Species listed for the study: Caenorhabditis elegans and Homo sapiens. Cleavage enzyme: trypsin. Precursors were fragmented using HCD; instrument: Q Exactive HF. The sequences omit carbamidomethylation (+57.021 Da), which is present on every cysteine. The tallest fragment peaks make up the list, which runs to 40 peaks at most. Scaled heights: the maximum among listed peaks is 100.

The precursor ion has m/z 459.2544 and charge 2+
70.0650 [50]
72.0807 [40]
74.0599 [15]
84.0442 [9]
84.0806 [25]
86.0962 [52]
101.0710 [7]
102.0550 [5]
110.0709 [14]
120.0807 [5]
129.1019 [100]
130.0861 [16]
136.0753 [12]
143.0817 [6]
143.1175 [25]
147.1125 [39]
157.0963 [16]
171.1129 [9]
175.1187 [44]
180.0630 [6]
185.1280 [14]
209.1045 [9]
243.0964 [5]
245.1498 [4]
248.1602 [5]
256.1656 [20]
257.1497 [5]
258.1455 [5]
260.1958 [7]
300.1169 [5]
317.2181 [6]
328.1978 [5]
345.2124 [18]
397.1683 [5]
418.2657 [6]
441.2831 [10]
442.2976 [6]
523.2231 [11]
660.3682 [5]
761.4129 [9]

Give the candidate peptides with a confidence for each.
  GVTNQTGLK - near certain

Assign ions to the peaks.
| m/z | ion |
|---|---|
| 72.0807 | immonium V |
| 74.0599 | immonium T |
| 84.0442 | immonium Q-NH3 |
| 84.0806 | immonium K-NH3 |
| 86.0962 | immonium L/I |
| 101.0710 | immonium Q |
| 129.1019 | a2 |
| 130.0861 | y1-NH3 |
| 143.1175 | int GL-CO |
| 147.1125 | y1 |
| 157.0963 | b2 |
| 171.1129 | int GL |
| 258.1455 | b3 |
| 260.1958 | y2 |
| 317.2181 | y3 |
| 418.2657 | y4 |
| 660.3682 | y6 |
| 761.4129 | y7 |